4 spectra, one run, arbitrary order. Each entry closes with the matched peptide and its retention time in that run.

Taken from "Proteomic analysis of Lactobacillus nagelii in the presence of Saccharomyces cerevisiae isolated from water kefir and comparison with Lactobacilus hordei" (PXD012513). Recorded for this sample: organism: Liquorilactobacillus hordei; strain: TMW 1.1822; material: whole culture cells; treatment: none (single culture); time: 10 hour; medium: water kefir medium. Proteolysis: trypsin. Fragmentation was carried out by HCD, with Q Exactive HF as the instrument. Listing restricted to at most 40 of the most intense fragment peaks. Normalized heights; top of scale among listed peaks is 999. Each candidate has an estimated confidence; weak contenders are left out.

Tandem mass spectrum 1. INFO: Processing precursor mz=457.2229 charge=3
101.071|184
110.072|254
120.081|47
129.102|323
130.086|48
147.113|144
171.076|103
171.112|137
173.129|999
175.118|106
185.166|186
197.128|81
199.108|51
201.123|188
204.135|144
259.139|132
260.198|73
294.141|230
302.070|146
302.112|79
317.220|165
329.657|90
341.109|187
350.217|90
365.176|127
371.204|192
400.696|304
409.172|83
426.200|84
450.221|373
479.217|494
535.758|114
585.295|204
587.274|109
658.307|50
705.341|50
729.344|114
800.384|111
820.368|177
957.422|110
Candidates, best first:
1) QDNIVAAAHCATR [0.90]
Assignments:
101.071|184 a1
110.072|254 immonium H
120.081|47 n/a
129.102|323 n/a
130.086|48 n/a
147.113|144 n/a
171.076|103 n/a
171.112|137 n/a
173.129|999 n/a
175.118|106 y1
185.166|186 n/a
197.128|81 n/a
199.108|51 n/a
201.123|188 n/a
204.135|144 n/a
259.139|132 y2-NH3
260.198|73 n/a
294.141|230 y5 2+
302.070|146 n/a
302.112|79 n/a
317.220|165 n/a
329.657|90 y6 2+
341.109|187 b3-NH3
350.217|90 n/a
365.176|127 y7 2+
371.204|192 n/a
400.696|304 y8 2+
409.172|83 n/a
426.200|84 n/a
450.221|373 y4
479.217|494 n/a
535.758|114 n/a
585.295|204 n/a
587.274|109 y5
658.307|50 y6
705.341|50 n/a
729.344|114 y7
800.384|111 y8
820.368|177 n/a
957.422|110 n/a
tR = 44.6 min

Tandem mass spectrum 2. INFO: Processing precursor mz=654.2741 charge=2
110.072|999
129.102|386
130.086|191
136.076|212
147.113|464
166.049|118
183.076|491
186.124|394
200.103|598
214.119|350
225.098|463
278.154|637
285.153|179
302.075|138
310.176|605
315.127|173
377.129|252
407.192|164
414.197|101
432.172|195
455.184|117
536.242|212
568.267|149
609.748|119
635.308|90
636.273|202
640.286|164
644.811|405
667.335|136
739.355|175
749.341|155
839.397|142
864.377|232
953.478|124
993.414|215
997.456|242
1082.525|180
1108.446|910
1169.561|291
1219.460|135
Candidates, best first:
1) AQDEN(+0.98)NVEEMK [0.90]
2) AQDENN(+0.98)VEEMK [0.10]
Assignments for the leading candidate:
110.072|999 n/a
129.102|386 y1-H2O
130.086|191 y1-NH3
136.076|212 n/a
147.113|464 y1
166.049|118 n/a
183.076|491 b2-NH3
186.124|394 int NV-CO
200.103|598 b2
214.119|350 int NV
225.098|463 n/a
278.154|637 y2
285.153|179 n/a
302.075|138 n/a
310.176|605 n/a
315.127|173 b3
377.129|252 n/a
407.192|164 y3
414.197|101 n/a
432.172|195 n/a
455.184|117 n/a
536.242|212 y4
568.267|149 n/a
609.748|119 y10-H2O 2+
635.308|90 y5
636.273|202 n/a
640.286|164 n/a
644.811|405 n/a
667.335|136 n/a
739.355|175 n/a
749.341|155 y6
839.397|142 n/a
864.377|232 y7
953.478|124 n/a
993.414|215 y8
997.456|242 n/a
1082.525|180 n/a
1108.446|910 y9
1169.561|291 n/a
1219.460|135 n/a
tR = 34.8 min

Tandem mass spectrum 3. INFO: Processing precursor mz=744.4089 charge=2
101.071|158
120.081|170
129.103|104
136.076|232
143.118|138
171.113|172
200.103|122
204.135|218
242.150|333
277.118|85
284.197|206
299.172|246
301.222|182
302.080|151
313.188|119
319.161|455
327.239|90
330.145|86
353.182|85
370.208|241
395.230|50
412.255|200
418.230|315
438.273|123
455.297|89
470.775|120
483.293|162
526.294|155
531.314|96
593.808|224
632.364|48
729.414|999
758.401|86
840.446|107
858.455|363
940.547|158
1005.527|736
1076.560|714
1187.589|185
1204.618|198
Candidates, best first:
1) LGIQAFEPTLVN(+0.98)GK [0.99]
Assignments:
101.071|158 immonium Q
120.081|170 immonium F
129.103|104 y1-H2O
136.076|232 n/a
143.118|138 a2
171.113|172 b2
200.103|122 int QA
204.135|218 y2
242.150|333 int IQ
277.118|85 int FE
284.197|206 b3
299.172|246 int GIQ
301.222|182 n/a
302.080|151 n/a
313.188|119 int IQA
319.161|455 y3
327.239|90 n/a
330.145|86 n/a
353.182|85 n/a
370.208|241 int GIQA
395.230|50 b4-NH3
412.255|200 b4
418.230|315 y4
438.273|123 n/a
455.297|89 a5
470.775|120 n/a
483.293|162 b5
526.294|155 n/a
531.314|96 y5
593.808|224 y11-H2O 2+
632.364|48 y6
729.414|999 y7
758.401|86 n/a
840.446|107 y8-H2O
858.455|363 y8
940.547|158 n/a
1005.527|736 y9
1076.560|714 y10
1187.589|185 y11-NH3
1204.618|198 y11
tR = 93.1 min

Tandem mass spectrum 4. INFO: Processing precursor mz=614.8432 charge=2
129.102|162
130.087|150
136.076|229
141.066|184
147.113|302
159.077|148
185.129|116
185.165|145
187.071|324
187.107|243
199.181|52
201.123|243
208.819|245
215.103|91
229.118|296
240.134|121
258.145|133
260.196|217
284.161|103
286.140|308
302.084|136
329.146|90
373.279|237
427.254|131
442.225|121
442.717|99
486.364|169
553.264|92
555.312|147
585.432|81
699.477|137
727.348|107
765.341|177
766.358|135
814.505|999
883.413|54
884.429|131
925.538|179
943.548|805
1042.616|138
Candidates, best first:
1) ADVEN(+0.98)NVLLIK [0.95]
Assignments:
129.102|162 y1-H2O
130.087|150 y1-NH3
136.076|229 n/a
141.066|184 n/a
147.113|302 y1
159.077|148 a2
185.129|116 n/a
185.165|145 n/a
187.071|324 b2
187.107|243 int DV-CO
199.181|52 n/a
201.123|243 int VE-CO
208.819|245 n/a
215.103|91 int DV
229.118|296 int VE
240.134|121 n/a
258.145|133 a3
260.196|217 y2
284.161|103 n/a
286.140|308 b3
302.084|136 n/a
329.146|90 int N(+0.98)NV
373.279|237 y3
427.254|131 n/a
442.225|121 n/a
442.717|99 n/a
486.364|169 y4
553.264|92 n/a
555.312|147 n/a
585.432|81 y5
699.477|137 y6
727.348|107 n/a
765.341|177 n/a
766.358|135 n/a
814.505|999 y7
883.413|54 n/a
884.429|131 n/a
925.538|179 y8-H2O
943.548|805 y8
1042.616|138 y9
tR = 73.7 min